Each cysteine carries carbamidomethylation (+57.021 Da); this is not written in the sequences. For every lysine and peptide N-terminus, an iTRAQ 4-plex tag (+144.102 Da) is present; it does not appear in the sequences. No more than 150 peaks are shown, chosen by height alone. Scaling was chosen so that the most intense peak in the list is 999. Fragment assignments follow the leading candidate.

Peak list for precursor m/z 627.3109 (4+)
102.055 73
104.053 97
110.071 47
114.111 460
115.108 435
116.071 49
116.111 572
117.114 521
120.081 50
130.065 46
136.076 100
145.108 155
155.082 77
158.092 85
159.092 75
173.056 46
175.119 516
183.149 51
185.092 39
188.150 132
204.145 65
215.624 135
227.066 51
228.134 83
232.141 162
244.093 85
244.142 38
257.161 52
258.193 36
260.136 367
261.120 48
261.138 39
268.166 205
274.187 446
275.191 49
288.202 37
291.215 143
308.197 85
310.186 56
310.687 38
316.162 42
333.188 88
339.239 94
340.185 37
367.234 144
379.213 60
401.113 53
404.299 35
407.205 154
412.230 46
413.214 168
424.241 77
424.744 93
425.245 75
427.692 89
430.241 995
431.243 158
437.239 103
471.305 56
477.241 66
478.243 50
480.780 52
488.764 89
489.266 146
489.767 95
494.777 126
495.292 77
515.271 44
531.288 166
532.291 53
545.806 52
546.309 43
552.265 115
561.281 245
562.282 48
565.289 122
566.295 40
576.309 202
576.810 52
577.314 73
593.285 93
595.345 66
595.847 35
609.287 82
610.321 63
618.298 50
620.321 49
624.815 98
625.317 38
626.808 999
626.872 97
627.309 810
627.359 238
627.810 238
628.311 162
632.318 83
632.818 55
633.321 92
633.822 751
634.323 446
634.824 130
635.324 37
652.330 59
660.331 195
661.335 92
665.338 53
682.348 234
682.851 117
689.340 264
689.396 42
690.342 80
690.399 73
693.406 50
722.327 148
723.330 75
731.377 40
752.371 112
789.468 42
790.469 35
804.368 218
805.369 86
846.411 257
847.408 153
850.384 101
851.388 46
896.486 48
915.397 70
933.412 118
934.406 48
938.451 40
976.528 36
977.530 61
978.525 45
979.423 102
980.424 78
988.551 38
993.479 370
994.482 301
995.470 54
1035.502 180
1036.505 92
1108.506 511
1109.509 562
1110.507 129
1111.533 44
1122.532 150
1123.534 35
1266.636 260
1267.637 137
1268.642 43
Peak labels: 175.119: y1 +R; 333.188: y3 +SA; 430.241: y4 +P; 215.624: y4++; 561.281: y5 +M; 632.318: y6 +A; 689.340: y7 +G; 804.368: y8 +D; 933.412: y9 +E; 232.141: b1 +S; 515.271: b3 +PW; 988.551: b6 +SNK; 494.777: b6++; 576.309: b7++ +Y; 1266.636: b8 +D; 633.822: b8++; 682.348: b9++ +P; 158.092: y1-NH3; 316.162: y3-NH3; 412.230: y4-H2O; 413.214: y4-NH3; 915.397: y9-H2O; 624.815: b8-H2O++; 1122.532: b18-NH3++; 204.145: a1; 627.309: p++++; 173.056: internal DG; 185.092: internal PS; 244.093: internal DGA; 308.197: internal PPL; 340.185: internal PLE; 437.239: internal PPLE; 552.265: internal PPLED; 609.287: internal PPLEDG; 665.338: internal NKYD; 102.055: imm(E); 104.053: imm(M); 136.076: imm(Y); 159.092: imm(W); 145.108: tag ion; 114.111: reporter; 115.108: reporter; 116.111: reporter; 117.114: reporter; 431.243: y4 isotope; 562.282: y5 isotope; 576.810: b7++ isotope; 577.314: b7++ 2nd isotope; 625.317: b8-H2O++ isotope; 634.323: b8++ isotope; 634.824: b8++ 2nd isotope; 635.324: b8++ 3rd isotope; 682.851: b9++ isotope; 690.342: y7 isotope; 805.369: y8 isotope; 1267.637: b8 isotope; 1268.642: b8 2nd isotope
Peptide: SPWSNKYDPPLEDGAMPSAR
Probability: 99%
Mods: only the fixed ones | Calculated monoisotopic mass: 2505.2202 Da | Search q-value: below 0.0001 | Organism: Mus musculus | Precursor neutral mass: 2505.214 Da | Stretches of unproven order: P2-W3, S4-K6, P10-L11, S18-A19

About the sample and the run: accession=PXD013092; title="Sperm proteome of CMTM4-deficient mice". The sample was taken from Mus musculus. Digestion of the proteins employed trypsin. The measurements were made on Q Exactive.